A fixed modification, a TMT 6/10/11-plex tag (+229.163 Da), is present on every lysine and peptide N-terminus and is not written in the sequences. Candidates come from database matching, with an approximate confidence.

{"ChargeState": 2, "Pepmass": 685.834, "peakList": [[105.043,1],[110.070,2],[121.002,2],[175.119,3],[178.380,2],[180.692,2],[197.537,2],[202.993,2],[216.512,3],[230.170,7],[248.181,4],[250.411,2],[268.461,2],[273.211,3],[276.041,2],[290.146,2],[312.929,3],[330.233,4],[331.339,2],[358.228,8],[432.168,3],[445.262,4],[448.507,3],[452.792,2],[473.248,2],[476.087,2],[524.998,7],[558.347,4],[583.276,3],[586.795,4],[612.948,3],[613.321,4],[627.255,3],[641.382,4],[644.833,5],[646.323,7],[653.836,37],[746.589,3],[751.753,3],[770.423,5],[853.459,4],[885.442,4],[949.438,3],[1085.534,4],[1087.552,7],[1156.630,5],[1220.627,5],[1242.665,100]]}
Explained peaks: 653.836 precursor-64(2+) | 358.228 b1 | 230.170 intact tag | 770.423 b5-64 | 558.347 b3 | 445.262 b2 | 641.382 b4-64 | 330.233 a1 | 175.119 y1 | 949.438 y8-64 | 473.248 y4-64
Peptide call: QSLM(ox)EM(ox)QSR 90%
Elemental formula: C51[13C]4H96N15[15N]O20S2
Explained intensity: 27%
Bond coverage: 4 of 8
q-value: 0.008
Measured neutral mass: 1369.653 Da
Order not fixed by the main ion series: M4-S8

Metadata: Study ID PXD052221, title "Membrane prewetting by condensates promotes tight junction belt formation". Organism of origin: Canis lupus familiaris. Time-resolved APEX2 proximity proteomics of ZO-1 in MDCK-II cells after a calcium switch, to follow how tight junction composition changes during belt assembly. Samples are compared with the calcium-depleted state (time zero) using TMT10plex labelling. Recorded for this sample: strain: MDCK-II. Digestion of the proteins employed trypsin. Data acquired on Orbitrap Fusion Lumos.